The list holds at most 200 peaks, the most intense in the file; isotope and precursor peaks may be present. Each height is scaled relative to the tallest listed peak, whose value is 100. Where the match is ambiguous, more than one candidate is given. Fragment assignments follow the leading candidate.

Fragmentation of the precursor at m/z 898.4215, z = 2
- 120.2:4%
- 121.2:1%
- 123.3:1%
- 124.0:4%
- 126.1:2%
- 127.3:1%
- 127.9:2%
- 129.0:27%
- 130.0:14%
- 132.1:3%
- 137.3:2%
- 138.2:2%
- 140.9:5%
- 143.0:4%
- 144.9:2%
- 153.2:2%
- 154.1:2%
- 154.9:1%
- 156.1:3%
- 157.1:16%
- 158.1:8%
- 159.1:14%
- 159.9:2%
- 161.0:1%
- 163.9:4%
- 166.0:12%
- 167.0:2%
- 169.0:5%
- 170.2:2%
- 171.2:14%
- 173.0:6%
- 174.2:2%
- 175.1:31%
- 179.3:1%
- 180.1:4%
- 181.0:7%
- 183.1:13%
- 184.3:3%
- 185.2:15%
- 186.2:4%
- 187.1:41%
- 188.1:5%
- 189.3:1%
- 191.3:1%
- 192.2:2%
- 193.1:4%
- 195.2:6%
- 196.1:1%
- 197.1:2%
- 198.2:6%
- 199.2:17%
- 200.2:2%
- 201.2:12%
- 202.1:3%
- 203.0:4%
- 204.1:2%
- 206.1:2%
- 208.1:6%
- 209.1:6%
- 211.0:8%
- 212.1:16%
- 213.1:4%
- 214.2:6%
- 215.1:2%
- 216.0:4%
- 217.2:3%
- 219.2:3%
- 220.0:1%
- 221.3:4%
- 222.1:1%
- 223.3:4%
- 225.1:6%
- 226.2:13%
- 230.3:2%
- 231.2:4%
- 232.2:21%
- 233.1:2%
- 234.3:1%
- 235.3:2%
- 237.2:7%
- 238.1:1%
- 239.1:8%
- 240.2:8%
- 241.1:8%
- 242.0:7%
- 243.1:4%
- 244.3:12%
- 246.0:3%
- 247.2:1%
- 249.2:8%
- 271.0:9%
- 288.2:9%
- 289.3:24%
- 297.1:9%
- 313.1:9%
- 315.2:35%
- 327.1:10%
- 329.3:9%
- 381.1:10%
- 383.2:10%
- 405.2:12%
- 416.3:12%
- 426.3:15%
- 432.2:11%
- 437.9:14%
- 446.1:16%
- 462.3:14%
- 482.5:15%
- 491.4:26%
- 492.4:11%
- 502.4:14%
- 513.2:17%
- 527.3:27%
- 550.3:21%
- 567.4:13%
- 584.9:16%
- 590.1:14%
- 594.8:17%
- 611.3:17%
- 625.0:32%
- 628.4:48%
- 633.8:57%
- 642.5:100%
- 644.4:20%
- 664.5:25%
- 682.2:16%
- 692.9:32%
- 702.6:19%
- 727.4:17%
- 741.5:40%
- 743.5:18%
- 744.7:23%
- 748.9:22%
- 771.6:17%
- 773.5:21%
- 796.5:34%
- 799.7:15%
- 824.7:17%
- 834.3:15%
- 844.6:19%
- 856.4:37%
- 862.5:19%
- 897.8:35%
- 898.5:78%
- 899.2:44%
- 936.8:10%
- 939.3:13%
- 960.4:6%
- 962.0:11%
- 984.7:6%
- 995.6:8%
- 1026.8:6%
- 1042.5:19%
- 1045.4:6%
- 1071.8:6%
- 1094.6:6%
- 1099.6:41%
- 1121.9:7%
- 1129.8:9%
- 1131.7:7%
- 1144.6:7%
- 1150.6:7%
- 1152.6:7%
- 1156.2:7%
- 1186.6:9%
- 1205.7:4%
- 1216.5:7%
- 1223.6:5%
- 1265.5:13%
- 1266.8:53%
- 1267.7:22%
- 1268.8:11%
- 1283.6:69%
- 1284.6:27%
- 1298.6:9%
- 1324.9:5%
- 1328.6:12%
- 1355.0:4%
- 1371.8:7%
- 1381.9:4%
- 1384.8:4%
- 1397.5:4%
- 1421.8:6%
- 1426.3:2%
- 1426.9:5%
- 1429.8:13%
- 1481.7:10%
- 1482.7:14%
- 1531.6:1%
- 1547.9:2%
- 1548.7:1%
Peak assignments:
175.1 y1
232.2 y2
289.3 y3
426.3 y4
527.3 y5
628.4 y6
727.4 y7
856.4 y8
1042.5 y9
1099.6 y10
550.3 y10^2
1186.6 y11
1283.6 y12
642.5 y12^2
1384.8 y13
692.9 y13^2
1481.7 y14
741.5 y14^2
187.1 b2
315.2 b3
513.2 b5
157.1 y1-H2O
214.2 y2-H2O
611.3 y6-NH3
169.0 b2-H2O
297.1 b3-H2O
1150.6 b11-H2O
1284.6 y12 M+1
Peptide: GEQPTPSGWEVTTHGGR [very high, 99%]
Modified residues: none | Mass error: -0.0 ppm | Explained intensity: 32% | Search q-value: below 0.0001 | Protein: Imidazole glycerol phosphate synthase subunit HisF (hisF, A0QX87) | Residues: 142-158 | Order not shown by the fragments: G1-E2

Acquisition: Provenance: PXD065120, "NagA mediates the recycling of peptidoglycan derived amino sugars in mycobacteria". The origin of the sample is Mycolicibacterium smegmatis. Conditions of this sample: material: whole cells; medium: Middlebrook 7H9; time: mid-exponential phase (OD600 0.8); genotype: wild type. Proteolytic enzyme: trypsin. Run on Orbitrap Fusion. Expect fragment mass errors of up to 0.5 m/z.